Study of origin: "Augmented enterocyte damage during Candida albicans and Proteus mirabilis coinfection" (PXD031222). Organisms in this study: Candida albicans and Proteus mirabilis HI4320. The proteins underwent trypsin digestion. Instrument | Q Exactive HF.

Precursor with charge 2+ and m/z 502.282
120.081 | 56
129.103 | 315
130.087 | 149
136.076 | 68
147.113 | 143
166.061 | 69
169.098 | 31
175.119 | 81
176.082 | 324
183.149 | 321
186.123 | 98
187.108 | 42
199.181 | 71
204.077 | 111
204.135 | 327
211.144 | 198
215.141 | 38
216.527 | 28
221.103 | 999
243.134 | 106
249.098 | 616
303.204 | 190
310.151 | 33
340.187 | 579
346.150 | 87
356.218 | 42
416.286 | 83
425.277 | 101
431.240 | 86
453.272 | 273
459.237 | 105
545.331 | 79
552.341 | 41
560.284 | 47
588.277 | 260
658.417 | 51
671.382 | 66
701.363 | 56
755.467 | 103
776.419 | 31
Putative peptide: (-17.03)-QHPIEIVGK [confident]
Calculated monoisotopic mass: 1002.5498 Da | Explained intensity: 84% | Bonds covered: 7 of 8 | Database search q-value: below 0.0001 | From protein: Ketol-acid reductoisomerase (NADP(+)) (ilvC, B4F1U6) | Protein positions: 467-475 | Taxon: Proteus mirabilis | Neutral mass: 1002.549 Da | Order not shown by the fragments: Q1-H2
Explained peaks: 129.103 is y1-18 | 130.087 is y1-17 | 147.113 is y1 | 183.149 is int PI-28 | 186.123 is y2-18 | 187.108 is y2-17 | 204.135 is y2 | 211.144 is int PI | 215.141 is int IE-28 | 221.103 is a2 | 243.134 is int IE | 249.098 is b2 | 303.204 is y3 | 340.187 is int PIE | 346.150 is b3 | 356.218 is int IEI | 416.286 is y4 | 431.240 is a4 | 453.272 is int PIEI | 459.237 is b4 | 545.331 is y5 | 552.341 is int PIEIV | 560.284 is a5 | 588.277 is b5 | 658.417 is y6 | 701.363 is b6 | 755.467 is y7